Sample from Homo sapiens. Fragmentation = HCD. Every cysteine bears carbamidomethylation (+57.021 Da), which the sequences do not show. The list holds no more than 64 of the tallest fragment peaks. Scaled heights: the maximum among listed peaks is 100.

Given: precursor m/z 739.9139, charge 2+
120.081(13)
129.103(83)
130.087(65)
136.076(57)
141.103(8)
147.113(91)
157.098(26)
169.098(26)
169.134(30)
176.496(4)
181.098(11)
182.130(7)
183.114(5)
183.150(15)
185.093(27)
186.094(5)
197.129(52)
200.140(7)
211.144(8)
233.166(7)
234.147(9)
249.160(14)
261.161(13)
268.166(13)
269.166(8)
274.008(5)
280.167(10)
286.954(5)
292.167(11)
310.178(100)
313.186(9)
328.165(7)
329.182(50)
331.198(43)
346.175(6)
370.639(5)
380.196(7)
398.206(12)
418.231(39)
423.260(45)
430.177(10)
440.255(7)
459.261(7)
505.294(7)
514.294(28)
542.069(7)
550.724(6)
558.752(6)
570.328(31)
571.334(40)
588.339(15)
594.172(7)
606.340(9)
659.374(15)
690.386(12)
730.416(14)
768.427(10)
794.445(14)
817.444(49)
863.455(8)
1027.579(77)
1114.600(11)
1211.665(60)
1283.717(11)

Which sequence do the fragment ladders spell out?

At charge 2+, a precursor m/z of 739.9139 gives a neutral mass of 1477.813 Da.

From the C-terminus, the y series, with water plus one proton (19.018) as its origin:
y1 147.113: +128.095 = K
y2 234.147: +87.034 = S
y3 331.198: +97.051 = P
y4 418.231: +87.033 = S
y6 588.339: +170.108 = possibly A + V, or G + L/I (order not shown)
y7 659.374: +71.035 = A
y8 730.416: +71.042 = A
y9 817.444: +87.028 = S
y11 1027.579: +210.135 = possibly L/I + P (order not shown)
y12 1114.600: +87.021 = S
y13 1211.665: +97.065 = P
Intact peptide (MH+) less the final y ion: 267.16 = residues not identified by this step

b series read N-terminus first; origin at a proton (1.007):
b2 197.129: +196.122 = possibly P + V (order not shown)
b3 268.166: +71.037 = A

These singly charged ions give only part of the sequence: {196.122}APS{210.135}SAA{170.108}SPSK.

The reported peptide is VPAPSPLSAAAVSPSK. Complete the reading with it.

196.122 = VP (calculated 196.121)
210.135 = PL (calculated 210.137)
170.108 = AV (calculated 170.106)
Whole peptide: calculated 1477.814 Da, measured 1477.813.

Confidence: 0.99
Fragment ions: 147.113 is y1, 129.103 is y1-H2O, 1027.579 is y11, 130.087 is y1-NH3, 1211.665 is y13, 197.129 is b2, 329.182 is internal AAVS, 817.444 is y9, 331.198 is y3, 418.231 is y4, 570.328 is y6-H2O, 169.134 is a2, 514.294 is y11^2, 185.093 is internal PS, 169.098 is internal PA, 157.098 is internal PS-CO, 588.339 is y6, 659.374 is y7, 183.150 is internal PL-CO, 730.416 is y8, 268.166 is b3, 690.386 is y15^2, 1114.600 is y12, 234.147 is y2, 313.186 is y3-H2O, 606.340 is y13^2, 141.103 is internal PA-CO, 211.144 is internal PL, 505.294 is y11-H2O^2, 440.255 is internal PLSAA